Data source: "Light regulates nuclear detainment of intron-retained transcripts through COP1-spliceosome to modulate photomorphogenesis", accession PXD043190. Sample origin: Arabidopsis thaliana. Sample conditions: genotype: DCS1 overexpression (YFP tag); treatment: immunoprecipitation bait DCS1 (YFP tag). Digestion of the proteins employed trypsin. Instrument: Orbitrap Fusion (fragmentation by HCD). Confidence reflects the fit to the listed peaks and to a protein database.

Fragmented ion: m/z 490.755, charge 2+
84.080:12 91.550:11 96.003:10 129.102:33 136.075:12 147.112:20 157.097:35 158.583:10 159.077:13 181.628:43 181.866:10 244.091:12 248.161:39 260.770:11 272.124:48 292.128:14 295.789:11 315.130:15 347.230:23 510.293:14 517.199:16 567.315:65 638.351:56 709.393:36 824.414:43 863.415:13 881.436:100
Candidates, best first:
1. VGDAAGYVTK (99%)
Modified residues: none | Elemental formula: C43H69N11O15 | Monoisotopic mass: 979.4975 Da | Matched intensity: 80% | Bonds covered: 9 of 9 | Taxon: Arabidopsis thaliana | Neutral mass: 979.495 Da | Residues whose order the peaks leave open: none
Fragment annotation: 84.080 imm K-NH3; 129.102 a2; 136.075 imm Y; 147.112 y1; 157.097 b2; 244.091 internal GDA; 248.161 y2; 272.124 b3; 292.128 internal AGY; 315.130 internal GDAA; 347.230 y3; 510.293 y4; 567.315 y5; 638.351 y6; 709.393 y7; 824.414 y8; 881.436 y9